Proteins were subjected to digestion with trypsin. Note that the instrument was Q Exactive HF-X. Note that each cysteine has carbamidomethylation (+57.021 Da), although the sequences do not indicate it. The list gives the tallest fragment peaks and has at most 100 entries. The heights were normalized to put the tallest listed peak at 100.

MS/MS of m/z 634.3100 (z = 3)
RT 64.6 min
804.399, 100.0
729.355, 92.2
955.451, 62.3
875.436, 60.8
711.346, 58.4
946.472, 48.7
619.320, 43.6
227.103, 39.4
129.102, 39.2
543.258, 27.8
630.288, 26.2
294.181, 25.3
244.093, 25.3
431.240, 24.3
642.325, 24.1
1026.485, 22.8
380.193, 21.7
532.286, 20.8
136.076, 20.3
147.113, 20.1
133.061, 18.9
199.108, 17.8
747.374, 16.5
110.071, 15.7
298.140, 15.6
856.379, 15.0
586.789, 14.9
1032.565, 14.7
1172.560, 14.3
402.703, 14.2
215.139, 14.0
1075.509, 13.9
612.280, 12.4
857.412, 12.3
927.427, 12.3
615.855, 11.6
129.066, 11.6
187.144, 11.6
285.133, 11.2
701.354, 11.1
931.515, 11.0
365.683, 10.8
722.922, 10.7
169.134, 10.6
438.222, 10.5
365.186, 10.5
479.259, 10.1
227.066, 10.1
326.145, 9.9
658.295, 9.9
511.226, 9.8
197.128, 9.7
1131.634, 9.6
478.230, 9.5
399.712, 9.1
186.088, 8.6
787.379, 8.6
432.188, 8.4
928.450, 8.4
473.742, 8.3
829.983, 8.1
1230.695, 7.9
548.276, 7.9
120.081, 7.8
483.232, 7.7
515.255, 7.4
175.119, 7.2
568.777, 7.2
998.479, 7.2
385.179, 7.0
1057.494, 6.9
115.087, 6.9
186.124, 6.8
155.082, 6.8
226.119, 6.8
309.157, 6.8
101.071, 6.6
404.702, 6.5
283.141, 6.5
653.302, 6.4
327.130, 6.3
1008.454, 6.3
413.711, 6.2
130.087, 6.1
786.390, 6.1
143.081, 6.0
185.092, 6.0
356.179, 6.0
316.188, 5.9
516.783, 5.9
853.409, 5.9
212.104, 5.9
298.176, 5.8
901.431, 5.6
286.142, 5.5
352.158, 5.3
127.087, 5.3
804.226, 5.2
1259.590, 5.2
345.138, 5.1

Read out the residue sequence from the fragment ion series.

The uncharged mass of the precursor at m/z 634.3100 (3+) is 1899.908 Da.

y fragments, read from the C-terminus, starting with one water and one proton (19.018):
y1 147.113: +128.095 = K
y2 294.181: +147.068 = F
y3 431.240: +137.059 = H
y4 532.286: +101.046 = T
y5 619.320: +87.034 = S
y6 747.374: +128.054 = Q
y7 804.399: +57.025 = G
y8 875.436: +71.037 = A
y9 946.472: +71.036 = A
y10 1075.509: +129.037 = E
y11 1172.560: +97.051 = P
y12 1259.590: +87.030 = S
Subtracting the last y ion from MH+: 641.33 = an unassigned stretch

Reading from the N-terminal end, the b series starts at a proton (1.007):
b2 197.128: +196.121 = possibly P + V (order not shown)
b? 479.259: +282.131 = an unassigned stretch
b? 642.325: +163.066 = Y
b? 729.355: +87.030 = S
b? 955.451: +226.096 = possibly E + P (order not shown)
b? 1026.485: +71.034 = A

That gives (196.121 Da)(282.131 Da)YSPEAAGQSTHFK; these steps do not settle the rest.

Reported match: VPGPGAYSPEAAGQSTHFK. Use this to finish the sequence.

VP weighs 196.121, for the gap of 196.121.
GPGA weighs 282.133, for the gap of 282.131.
Its calculated mass is 1899.912 Da, and the precursor gives 1899.908.

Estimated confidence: almost certain
Fragment matches: y7 = 804.399, b8 = 729.355, b10 = 955.451, y8 = 875.436, b8-18 = 711.346, y9 = 946.472, y5 = 619.320, internal-PE = 227.103, y1-18 = 129.102, internal-PGPGAY = 543.258, y2 = 294.181, y3 = 431.240, b7 = 642.325, b11 = 1026.485, internal-PGPGA = 380.193, y4 = 532.286, imm Y = 136.076, y1 = 147.113, internal-PE-28 = 199.108, y6 = 747.374, imm H = 110.071, internal-PEA = 298.140, y11^2 = 586.789, y11 = 1172.560, y7^2 = 402.703, y10 = 1075.509, internal-GA = 129.066, internal-HF = 285.133, y6-17^2 = 365.683, a2 = 169.134, y8^2 = 438.222, y6-18^2 = 365.186, b6 = 479.259, internal-STH = 326.145, b2 = 197.128, internal-GQ = 186.088, y7-17 = 787.379, y9^2 = 473.742, imm F = 120.081, internal-AA-28 = 115.087, internal-PG = 155.082, internal-PGA = 226.119, internal-PGPG = 309.157, imm Q = 101.071, internal-GPGA = 283.141, y1-17 = 130.087, y7-18 = 786.390, internal-AA = 143.081, internal-SP = 185.092, internal-GPG = 212.104, y18^2 = 901.431, internal-PG-28 = 127.087, y12 = 1259.590